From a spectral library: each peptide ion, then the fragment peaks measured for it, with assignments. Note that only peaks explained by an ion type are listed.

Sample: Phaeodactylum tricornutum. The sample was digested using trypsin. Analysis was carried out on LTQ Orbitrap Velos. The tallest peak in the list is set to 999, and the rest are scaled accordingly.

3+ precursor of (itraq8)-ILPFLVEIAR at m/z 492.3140
158.092 25 y_1-17
175.119 172 y_1
185.165 49 int(LV-28)
213.160 33 int(LV)
217.133 289 int(PF-28)
218.139 16 int(PF-28) iso1
245.128 194 int(PF)
246.156 55 y_2
294.179 12 y_5^2
305.210 152 tag ion
342.202 57 int(LVE)
358.213 72 int(LPF)
359.240 217 y_3
390.298 96 a_1
418.293 999 b_1
457.284 15 int(PFLV)
470.273 32 y_4-18
471.258 15 y_4-17
472.782 64 y_8^2
488.283 454 y_4
503.383 71 a_2
531.377 921 b_2
570.318 13 y_5-17
586.319 23 int(PFLVE)
587.350 660 y_5
628.432 20 b_3
700.435 546 y_6
747.503 92 a_4
775.498 322 b_4
847.502 351 y_7
888.581 62 b_5
944.555 390 y_8
Chance of being right: 99%

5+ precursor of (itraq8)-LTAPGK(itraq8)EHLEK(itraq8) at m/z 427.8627
110.071 40 immonium H
145.097 56 int(TA-28)
173.091 17 int(TA)
305.208 105 tag ion
415.751 54 y_4^2
418.291 181 b_1
424.264 22 precursor-18^5
424.460 26 precursor-17^5
451.316 80 y_1
480.268 22 y_5^2
483.625 82 y_7^3
483.958 87 y_7^3 iso1
501.330 160 b_2-18
515.975 999 y_8^3
519.343 66 b_2
539.653 106 y_9^3
572.369 21 b_3-18
573.337 138 y_10^3
580.356 102 y_2
590.375 36 b_3
693.438 76 y_3
773.459 21 y_8^2
Chance of being right: 99%

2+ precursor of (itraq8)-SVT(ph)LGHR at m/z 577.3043
110.071 785 immonium H
112.087 135 immonium R-17
158.092 197 y_1-17
175.118 999 y_1
295.151 100 y_2-17
312.176 104 y_2
352.169 177 y_3-17
369.197 144 y_3
392.240 260 b_1
482.280 163 y_4
528.315 297 precursor-98^2
565.316 152 y_5-98
574.345 152 b_3-98
687.427 103 b_4-98
Chance of being right: 95%

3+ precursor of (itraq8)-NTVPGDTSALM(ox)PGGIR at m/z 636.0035
175.118 824 y_1
270.108 399 int(PGD)
288.202 357 y_2
402.238 179 y_4
419.252 488 b_1
499.297 978 y_5
502.288 488 b_2-18
520.300 930 b_2
587.272 218 y_12-17^2
619.369 999 b_3
646.328 298 y_6
695.414 213 y_7-64
853.490 213 y_9-64
917.485 219 y_9
Chance of being right: 99%

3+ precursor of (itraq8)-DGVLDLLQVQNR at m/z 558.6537
101.071 120 immonium Q
157.097 83 int(GV)
175.119 276 y_1
227.176 80 int(LL)
229.118 231 int(LD)
242.148 59 int(LQ)
289.164 61 y_2
400.195 67 y_3-17
417.219 239 y_3
420.236 139 b_1
477.259 235 b_2
499.256 60 y_4-17
516.289 489 y_4
548.329 131 a_3
576.324 509 b_3
627.319 196 y_5-17
644.346 832 y_5
689.410 94 b_4
757.430 493 y_6
804.436 999 b_5
870.516 116 y_7
917.520 337 b_6
985.545 226 y_8
Chance of being right: 99%

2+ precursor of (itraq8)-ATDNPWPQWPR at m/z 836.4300
175.119 207 y_1
272.173 138 y_2
376.246 499 b_1
592.322 951 b_3
683.356 257 y_5
706.375 231 b_4
827.422 612 precursor-18^2
827.921 800 precursor-17^2
989.498 251 b_6
1080.540 999 y_8
1296.601 265 y_10
Chance of being right: 98%